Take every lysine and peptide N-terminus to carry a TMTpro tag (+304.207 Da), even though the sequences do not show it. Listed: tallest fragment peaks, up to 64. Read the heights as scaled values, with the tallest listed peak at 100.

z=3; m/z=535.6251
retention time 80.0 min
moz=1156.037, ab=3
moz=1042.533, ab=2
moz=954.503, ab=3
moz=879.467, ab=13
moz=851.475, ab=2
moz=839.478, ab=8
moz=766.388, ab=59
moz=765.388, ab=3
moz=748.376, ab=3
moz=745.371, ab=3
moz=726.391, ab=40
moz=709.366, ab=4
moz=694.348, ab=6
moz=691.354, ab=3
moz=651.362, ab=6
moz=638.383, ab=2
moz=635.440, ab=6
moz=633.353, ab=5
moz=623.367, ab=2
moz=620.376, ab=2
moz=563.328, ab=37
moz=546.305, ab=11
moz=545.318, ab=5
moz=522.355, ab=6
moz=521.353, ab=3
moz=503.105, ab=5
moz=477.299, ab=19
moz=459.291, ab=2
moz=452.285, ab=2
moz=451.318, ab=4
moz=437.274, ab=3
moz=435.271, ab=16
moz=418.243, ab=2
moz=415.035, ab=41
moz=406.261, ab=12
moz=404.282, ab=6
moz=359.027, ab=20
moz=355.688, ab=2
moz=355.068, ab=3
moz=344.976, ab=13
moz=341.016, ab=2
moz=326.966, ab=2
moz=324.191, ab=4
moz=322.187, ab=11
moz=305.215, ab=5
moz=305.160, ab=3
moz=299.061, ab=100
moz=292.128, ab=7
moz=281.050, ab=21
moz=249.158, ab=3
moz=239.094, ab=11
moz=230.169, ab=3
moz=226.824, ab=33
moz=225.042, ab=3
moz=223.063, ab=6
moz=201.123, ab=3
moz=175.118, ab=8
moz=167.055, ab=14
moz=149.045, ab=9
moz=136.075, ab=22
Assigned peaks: 175.118 (y1), 322.187 (y2), 435.271 (y3), 563.328 (y4), 726.391 (y5), 839.478 (y6), 954.503 (y7), 406.261 (b1), 477.299 (b2), 651.362 (b4), 766.388 (b5), 879.467 (b6), 1042.533 (b7), 305.160 (y2-NH3), 418.243 (y3-NH3), 545.318 (y4-H2O), 546.305 (y4-NH3), 709.366 (y5-NH3), 459.291 (b2-H2O), 633.353 (b4-H2O), 748.376 (b5-H2O), 623.367 (a4), 851.475 (a6), 292.128 (int YQ), 136.075 (Imm-Y), 305.215 (intact tag)
Candidate: TASSDLYQLFR
Reliability: confident, 99%
Molecular formula: C66[13C]7H114N16[15N]2O22
Calculated monoisotopic mass: 1603.8531 Da
Precursor mass error: +0.3 ppm
Share of listed intensity explained: 47%
Bonds covered: 9 of 10
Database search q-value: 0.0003
Order taken from the database: none

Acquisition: The protease here was trypsin. Which instrument? Orbitrap Fusion Lumos.